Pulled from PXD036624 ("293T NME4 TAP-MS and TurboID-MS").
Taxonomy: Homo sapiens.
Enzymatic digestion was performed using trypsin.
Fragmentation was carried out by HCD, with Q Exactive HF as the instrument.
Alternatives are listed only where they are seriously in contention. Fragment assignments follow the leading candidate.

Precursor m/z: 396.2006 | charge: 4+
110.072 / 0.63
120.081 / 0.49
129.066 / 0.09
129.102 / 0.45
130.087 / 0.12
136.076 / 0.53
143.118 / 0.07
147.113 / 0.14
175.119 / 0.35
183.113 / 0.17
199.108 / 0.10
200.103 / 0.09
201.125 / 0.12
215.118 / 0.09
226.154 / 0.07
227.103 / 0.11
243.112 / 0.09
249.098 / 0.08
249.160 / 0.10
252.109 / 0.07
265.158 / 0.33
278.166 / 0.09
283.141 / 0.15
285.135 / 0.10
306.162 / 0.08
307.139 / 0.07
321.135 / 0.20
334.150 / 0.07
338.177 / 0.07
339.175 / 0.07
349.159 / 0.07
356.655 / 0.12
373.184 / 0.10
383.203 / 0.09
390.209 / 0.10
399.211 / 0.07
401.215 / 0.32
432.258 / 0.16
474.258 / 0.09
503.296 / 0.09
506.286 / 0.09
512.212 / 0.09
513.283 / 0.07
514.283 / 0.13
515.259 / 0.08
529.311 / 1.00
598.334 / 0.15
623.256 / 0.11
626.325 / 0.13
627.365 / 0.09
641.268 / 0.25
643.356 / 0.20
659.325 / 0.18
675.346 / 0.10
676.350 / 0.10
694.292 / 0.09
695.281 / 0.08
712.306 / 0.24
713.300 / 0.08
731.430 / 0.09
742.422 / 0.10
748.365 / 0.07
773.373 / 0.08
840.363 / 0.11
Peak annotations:
147.113: y1
432.258: y3
529.311: y4
265.158: y4++
643.356: y5
742.422: y6
641.268: b5
321.135: b5++
712.306: b6
356.655: b6++
840.363: b7
129.102: y1-H2O
130.087: y1-NH3
626.325: y5-NH3
243.112: b2-H2O
623.256: b5-H2O
694.292: b6-H2O
695.281: b6-NH3
199.108: int PE-CO
200.103: int AQ
227.103: int PE
252.109: int HN
285.135: int FH
383.203: int PER
110.072: H immonium
120.081: F immonium
Top hit: (+42.01)-AFHNEAQVNPERK (0.80)
Neutral mass: 1580.773 Da